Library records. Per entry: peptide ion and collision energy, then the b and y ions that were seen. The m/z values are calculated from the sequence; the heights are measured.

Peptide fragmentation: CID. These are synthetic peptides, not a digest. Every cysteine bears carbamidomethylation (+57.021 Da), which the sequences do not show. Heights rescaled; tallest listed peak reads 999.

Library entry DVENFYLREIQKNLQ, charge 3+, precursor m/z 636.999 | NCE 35
{215.103, 60} "b_2"
{260.160, 19} "y_2"
{315.682, 17} "y_5²⁺"
{344.145, 30} "b_3"
{372.224, 16} "y_6²⁺"
{374.203, 9} "y_3"
{458.188, 27} "b_4"
{502.298, 76} "y_4"
{514.796, 151} "y_8²⁺"
{519.256, 92} "b_8²⁺"
{571.338, 109} "y_9²⁺"
{583.777, 252} "b_9²⁺"
{605.257, 96} "b_5"
{630.357, 107} "y_5"
{640.320, 10} "b_10²⁺"
{652.870, 152} "y_10²⁺"
{704.349, 60} "b_11²⁺"
{726.404, 163} "y_11²⁺"
{743.441, 42} "y_6"
{768.320, 64} "b_6"
{768.396, 64} "b_12²⁺"
{783.425, 294} "y_12²⁺"
{825.418, 210} "b_13²⁺"
{847.947, 999} "y_13²⁺"
{872.484, 97} "y_7"
{881.404, 110} "b_7"
{881.960, 927} "b_14²⁺"
{897.481, 8} "y_14²⁺"
{1028.585, 2} "y_8"
{1037.505, 19} "b_8"
{1166.548, 113} "b_9"
{1279.632, 27} "b_10"
{1407.690, 22} "b_11"

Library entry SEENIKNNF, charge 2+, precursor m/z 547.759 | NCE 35
{166.086, 51} "y_1"
{217.082, 269} "b_2"
{280.129, 53} "y_2"
{318.179, 5} "y_5²⁺"
{346.124, 111} "b_3"
{375.201, 12} "y_6²⁺"
{394.172, 57} "y_3"
{408.198, 17} "b_7²⁺"
{439.722, 116} "y_7²⁺"
{460.167, 141} "b_4"
{465.220, 319} "b_8²⁺"
{504.243, 40} "y_8²⁺"
{522.267, 999} "y_4"
{573.251, 519} "b_5"
{635.351, 158} "y_5"
{701.346, 38} "b_6"
{749.394, 263} "y_6"
{815.389, 92} "b_7"
{878.437, 424} "y_7"
{929.432, 147} "b_8"

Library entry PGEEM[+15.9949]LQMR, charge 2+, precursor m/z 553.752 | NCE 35
{155.081, 5} "b_2"
{175.119, 125} "y_1"
{274.155, 7} "y_4²⁺"
{284.124, 364} "b_3"
{306.159, 402} "y_2"
{347.672, 11} "y_5²⁺"
{412.194, 69} "y_6²⁺"
{413.167, 771} "b_4"
{434.218, 554} "y_3"
{476.715, 15} "y_7²⁺"
{505.226, 101} "y_8²⁺"
{547.302, 464} "y_4"
{560.202, 48} "b_5"
{673.286, 144} "b_6"
{694.337, 999} "y_5"
{801.345, 225} "b_7"
{823.380, 690} "y_6"
{932.385, 157} "b_8"
{952.423, 417} "y_7"
{1009.444, 743} "y_8"

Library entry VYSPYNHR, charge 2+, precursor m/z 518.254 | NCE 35
{175.119, 15} "y_1"
{263.139, 180} "b_2"
{295.146, 24} "y_4²⁺"
{312.178, 33} "y_2"
{343.672, 199} "y_5²⁺"
{350.171, 179} "b_3"
{387.188, 999} "y_6²⁺"
{426.221, 50} "y_3"
{431.198, 1} "b_7²⁺"
{447.224, 4} "b_4"
{468.720, 165} "y_7²⁺"
{589.284, 54} "y_4"
{610.287, 3} "b_5"
{686.337, 598} "y_5"
{724.330, 8} "b_6"
{773.369, 600} "y_6"
{861.389, 15} "b_7"
{936.432, 20} "y_7"

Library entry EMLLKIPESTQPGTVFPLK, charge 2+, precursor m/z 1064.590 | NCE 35
{357.250, 22} "y_3"
{374.174, 20} "b_3"
{487.258, 25} "b_4"
{504.318, 32} "y_4"
{521.286, 9} "b_9²⁺"
{544.311, 2} "y_10²⁺"
{603.386, 24} "y_5"
{615.353, 27} "b_5"
{652.348, 8} "y_12²⁺"
{700.875, 28} "y_13²⁺"
{704.434, 10} "y_6"
{728.438, 306} "b_6"
{757.417, 7} "y_14²⁺"
{761.456, 28} "y_7"
{763.400, 17} "b_14²⁺"
{821.464, 41} "y_15²⁺"
{825.490, 21} "b_7"
{858.508, 80} "y_8"
{878.006, 31} "y_16²⁺"
{886.469, 21} "b_16²⁺"
{934.548, 27} "y_17²⁺"
{954.533, 20} "b_8"
{986.567, 67} "y_9"
{991.537, 52} "b_18²⁺"
{1000.068, 63} "y_18²⁺"
{1041.565, 76} "b_9"
{1087.615, 23} "y_10"
{1142.613, 9} "b_10"
{1174.647, 27} "y_11"
{1270.671, 44} "b_11"
{1303.689, 5} "y_12"
{1367.724, 16} "b_12"
{1400.742, 999} "y_13"
{1513.826, 172} "y_14"
{1525.793, 27} "b_14"
{1624.861, 27} "b_15"
{1641.921, 39} "y_15"
{1755.005, 10} "y_16"
{1771.930, 38} "b_16"
{1868.089, 5} "y_17"
{1868.983, 6} "b_17"
{1982.067, 12} "b_18"
{1999.130, 2} "y_18"

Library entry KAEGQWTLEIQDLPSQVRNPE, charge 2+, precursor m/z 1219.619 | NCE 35
{359.156, 3} "y_3"
{386.203, 3} "b_4"
{514.262, 17} "b_5"
{515.257, 70} "y_4"
{614.326, 54} "y_5"
{698.365, 13} "y_12²⁺"
{700.341, 44} "b_6"
{700.346, 44} "b_12²⁺"
{742.384, 32} "y_6"
{801.389, 48} "b_7"
{805.415, 6} "b_14²⁺"
{819.428, 7} "y_14²⁺"
{829.416, 62} "y_7"
{914.473, 89} "b_8"
{926.469, 893} "y_8"
{962.494, 12} "b_17²⁺"
{962.992, 12} "y_16²⁺"
{1039.553, 999} "y_9"
{1040.545, 326} "b_18²⁺"
{1043.516, 143} "b_9"
{1055.532, 17} "y_18²⁺"
{1097.566, 350} "b_19²⁺"
{1120.053, 13} "y_19²⁺"
{1146.093, 152} "b_20²⁺"
{1154.580, 264} "y_10"
{1155.572, 135} "y_20²⁺"
{1156.600, 180} "b_10"
{1282.639, 245} "y_11"
{1284.658, 114} "b_11"
{1395.723, 273} "y_12"
{1399.685, 606} "b_12"
{1512.769, 373} "b_13"
{1524.765, 194} "y_13"
{1609.822, 14} "b_14"
{1637.849, 119} "y_14"
{1696.854, 21} "b_15"
{1738.897, 148} "y_15"
{1824.913, 21} "b_16"
{1923.981, 43} "b_17"
{1924.976, 74} "y_16"